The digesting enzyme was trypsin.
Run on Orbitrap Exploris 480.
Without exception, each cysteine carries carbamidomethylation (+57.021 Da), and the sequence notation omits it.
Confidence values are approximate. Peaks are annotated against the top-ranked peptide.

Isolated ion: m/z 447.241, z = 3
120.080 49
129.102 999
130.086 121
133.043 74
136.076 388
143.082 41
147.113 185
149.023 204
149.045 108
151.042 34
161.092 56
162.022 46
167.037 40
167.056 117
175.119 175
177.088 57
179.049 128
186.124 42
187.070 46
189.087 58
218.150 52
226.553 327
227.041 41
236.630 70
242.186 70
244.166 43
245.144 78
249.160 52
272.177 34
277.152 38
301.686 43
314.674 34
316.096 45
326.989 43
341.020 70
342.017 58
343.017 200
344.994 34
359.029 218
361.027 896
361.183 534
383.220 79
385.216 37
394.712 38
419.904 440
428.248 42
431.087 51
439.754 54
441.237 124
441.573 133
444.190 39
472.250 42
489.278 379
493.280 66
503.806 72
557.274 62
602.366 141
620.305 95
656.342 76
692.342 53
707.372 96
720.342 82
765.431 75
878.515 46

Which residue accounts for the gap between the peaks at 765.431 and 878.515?
The residue matching the gap of 113.084 is leucine or isoleucine (L/I), residue mass 113.084.

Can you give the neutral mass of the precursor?
The calculation (m/z − 1.00728) × 3 returns 1338.701 Da.

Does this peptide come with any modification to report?
Yes, the peptide is modified: oxidation on M3.

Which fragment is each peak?
136.08 Imm-Y, 175.12 y1, 187.07 b2, 236.63 y4-NH3²⁺, 245.14 y4²⁺, 301.69 y5²⁺, 316.10 b3-H2O, 361.18 y3, 383.22 y6²⁺, 385.22 y9³⁺, 439.75 y7²⁺, 441.24 precursor-H2O³⁺, 441.57 precursor-NH3³⁺, 444.19 b4-H2O, 472.25 y4-NH3, 489.28 y4, 503.81 y8²⁺, 557.27 b5-H2O, 602.37 y5, 720.34 b6-H2O, 765.43 y6, 878.52 y7

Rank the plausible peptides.
1. EGM(+15.99)KLYLKGER	very high